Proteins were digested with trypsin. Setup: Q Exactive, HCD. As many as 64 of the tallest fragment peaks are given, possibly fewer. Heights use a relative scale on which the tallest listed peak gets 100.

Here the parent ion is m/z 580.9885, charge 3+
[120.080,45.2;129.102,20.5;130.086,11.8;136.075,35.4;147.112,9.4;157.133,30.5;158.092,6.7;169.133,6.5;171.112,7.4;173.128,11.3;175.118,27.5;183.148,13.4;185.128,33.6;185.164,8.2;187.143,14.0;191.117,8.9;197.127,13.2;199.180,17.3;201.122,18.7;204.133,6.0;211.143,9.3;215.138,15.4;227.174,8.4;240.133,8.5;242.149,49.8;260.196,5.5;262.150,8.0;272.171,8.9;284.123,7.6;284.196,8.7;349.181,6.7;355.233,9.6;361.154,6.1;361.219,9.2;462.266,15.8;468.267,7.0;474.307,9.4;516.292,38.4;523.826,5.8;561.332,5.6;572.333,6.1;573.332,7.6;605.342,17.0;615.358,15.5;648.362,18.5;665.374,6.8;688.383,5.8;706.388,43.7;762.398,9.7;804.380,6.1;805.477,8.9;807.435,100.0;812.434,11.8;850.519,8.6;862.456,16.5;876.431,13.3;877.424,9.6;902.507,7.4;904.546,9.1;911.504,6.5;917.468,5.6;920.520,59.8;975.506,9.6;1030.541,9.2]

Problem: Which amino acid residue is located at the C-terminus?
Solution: R (arginine).

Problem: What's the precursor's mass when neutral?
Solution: 1739.944 Da, which is the difference m/z − 1.00728 multiplied by 3.

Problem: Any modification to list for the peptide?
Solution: No modifications to list.

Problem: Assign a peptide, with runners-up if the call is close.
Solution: {"AIVAIENPADVSVISSR": "99%"}

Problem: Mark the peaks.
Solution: b2 (185.128) | a2 (157.133) | y1 (175.118) | y6 (648.362) | y8 (862.456) | y4 (462.266) | b4 (355.233) | y10 (1030.541) | b3 (284.196) | y2 (262.150) | int. PAD (284.123) | y1-NH3 (158.092) | y3 (349.181) | y5 (561.332)

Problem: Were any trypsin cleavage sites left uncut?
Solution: There are none.

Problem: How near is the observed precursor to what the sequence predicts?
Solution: Error in ppm: +1.1 (calculated m/z 580.9879).

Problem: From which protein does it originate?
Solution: Small ribosomal subunit protein uS2 (Rpsa, P14206), residues 64 to 80.